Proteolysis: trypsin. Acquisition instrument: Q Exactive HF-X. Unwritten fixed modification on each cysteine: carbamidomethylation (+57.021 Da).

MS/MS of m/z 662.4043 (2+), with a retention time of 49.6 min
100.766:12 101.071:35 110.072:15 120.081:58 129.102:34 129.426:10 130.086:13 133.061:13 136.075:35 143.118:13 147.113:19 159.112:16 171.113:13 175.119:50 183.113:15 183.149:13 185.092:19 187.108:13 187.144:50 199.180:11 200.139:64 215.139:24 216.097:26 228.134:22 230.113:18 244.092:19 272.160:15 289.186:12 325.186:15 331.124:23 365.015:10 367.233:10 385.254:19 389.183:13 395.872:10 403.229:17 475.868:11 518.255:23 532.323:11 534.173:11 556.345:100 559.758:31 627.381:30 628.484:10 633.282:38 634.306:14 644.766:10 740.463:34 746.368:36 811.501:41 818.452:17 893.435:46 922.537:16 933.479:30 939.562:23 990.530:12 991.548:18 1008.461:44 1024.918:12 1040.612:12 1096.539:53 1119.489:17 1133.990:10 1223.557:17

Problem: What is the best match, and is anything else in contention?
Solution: IGITQALAPGLAAK
Confidence in the match: 0.99

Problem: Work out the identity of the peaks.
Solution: 101.071 -> imm. Q, 129.102 -> y1-H2O, 130.086 -> y1-NH3, 143.118 -> a2, 147.113 -> y1, 171.113 -> b2, 200.139 -> y2-H2O, 272.160 -> y3-NH3, 289.186 -> y3, 367.233 -> b4-H2O, 556.345 -> y6, 627.381 -> y7, 740.463 -> y8, 811.501 -> y9, 922.537 -> b10, 939.562 -> y10, 1040.612 -> y11
Further peaks fit a co-eluting peptide: VSQDFLDDLDR/2 at m/z 661.81, with 175.119 -> y1, 187.108 -> b2, 403.229 -> y3, 518.255 -> y4, 633.282 -> y5, 746.368 -> y6, 893.435 -> y7, 1008.461 -> y8, 1223.557 -> y10